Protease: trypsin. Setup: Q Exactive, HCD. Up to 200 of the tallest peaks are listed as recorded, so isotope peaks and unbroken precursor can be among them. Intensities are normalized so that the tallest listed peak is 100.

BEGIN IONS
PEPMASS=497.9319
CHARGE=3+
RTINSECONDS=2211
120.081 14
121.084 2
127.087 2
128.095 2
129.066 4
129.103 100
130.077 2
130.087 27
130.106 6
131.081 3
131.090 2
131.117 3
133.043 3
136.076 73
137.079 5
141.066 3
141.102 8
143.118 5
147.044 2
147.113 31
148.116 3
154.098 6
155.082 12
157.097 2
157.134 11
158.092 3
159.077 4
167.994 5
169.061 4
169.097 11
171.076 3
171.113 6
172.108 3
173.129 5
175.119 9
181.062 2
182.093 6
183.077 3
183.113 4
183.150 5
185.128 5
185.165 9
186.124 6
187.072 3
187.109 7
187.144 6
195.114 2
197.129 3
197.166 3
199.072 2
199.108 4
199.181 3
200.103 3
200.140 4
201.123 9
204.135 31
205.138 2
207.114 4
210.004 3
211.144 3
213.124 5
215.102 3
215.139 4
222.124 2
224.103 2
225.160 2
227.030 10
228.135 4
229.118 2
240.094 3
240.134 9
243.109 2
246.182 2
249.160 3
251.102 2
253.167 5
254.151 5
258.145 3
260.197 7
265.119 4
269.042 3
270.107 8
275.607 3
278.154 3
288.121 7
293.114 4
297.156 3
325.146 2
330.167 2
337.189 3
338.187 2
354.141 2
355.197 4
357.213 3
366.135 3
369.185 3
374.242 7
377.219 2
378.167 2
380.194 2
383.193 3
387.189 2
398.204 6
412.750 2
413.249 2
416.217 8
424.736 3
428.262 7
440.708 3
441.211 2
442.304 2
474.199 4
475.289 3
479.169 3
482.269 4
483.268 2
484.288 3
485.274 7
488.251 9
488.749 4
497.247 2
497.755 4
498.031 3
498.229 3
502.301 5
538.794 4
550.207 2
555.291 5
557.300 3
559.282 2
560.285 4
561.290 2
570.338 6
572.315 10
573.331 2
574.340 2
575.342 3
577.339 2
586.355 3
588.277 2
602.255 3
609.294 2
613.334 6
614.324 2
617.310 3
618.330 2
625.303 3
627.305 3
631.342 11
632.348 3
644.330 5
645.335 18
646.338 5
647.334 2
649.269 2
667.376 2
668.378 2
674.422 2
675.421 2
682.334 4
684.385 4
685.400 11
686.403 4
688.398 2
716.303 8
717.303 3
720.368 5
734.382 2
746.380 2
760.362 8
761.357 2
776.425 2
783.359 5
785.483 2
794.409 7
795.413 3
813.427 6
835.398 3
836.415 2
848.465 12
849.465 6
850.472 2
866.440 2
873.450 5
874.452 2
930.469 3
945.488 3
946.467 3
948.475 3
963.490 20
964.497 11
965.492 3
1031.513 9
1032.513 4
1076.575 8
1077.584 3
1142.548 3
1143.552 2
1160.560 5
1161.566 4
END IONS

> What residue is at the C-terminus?
Lysine (K)

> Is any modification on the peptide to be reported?
None.

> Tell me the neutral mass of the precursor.
Subtract 1.00728 from the m/z and multiply the result by 3: 1490.774 Da.

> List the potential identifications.
KEGTLDYLRPDGK
Match probability: 0.99

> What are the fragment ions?
129.103 y(1)-18
130.087 y(1)-17
130.106 y(1)-18 isotope
131.090 y(1)-17 isotope
136.076 immonium Y
137.079 immonium Y isotope
147.113 y(1)
148.116 y(1) isotope
186.124 y(2)-18
187.109 y(2)-17
204.135 y(2)
205.138 y(2) isotope
240.134 b(2)-18
258.145 b(2)
270.107 int(PDG)
288.121 int(EGT)
297.156 b(3)-18
330.167 int(TLD)
387.189 int(GTLD)
398.204 b(4)-18
416.217 b(4)
424.736 y(7)^2
482.269 int(LRPD)
538.794 b(9)^2
555.291 y(5)-17
572.315 y(5)
627.305 b(6)-17
644.330 b(6)
685.400 y(6)
686.403 y(6) isotope
848.465 y(7)
849.465 y(7) isotope
850.472 y(7) 2nd isotope
945.488 y(8)-18
946.467 y(8)-17
963.490 y(8)
964.497 y(8) isotope
965.492 y(8) 2nd isotope
1076.575 b(9)
1077.584 b(9) isotope

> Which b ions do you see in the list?
b2, b4, b6 and b9.

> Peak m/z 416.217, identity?
The ion b(4) accounts for m/z 416.217: the first 4 residues (KEGT), charge 1+.

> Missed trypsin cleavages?
1: after K1.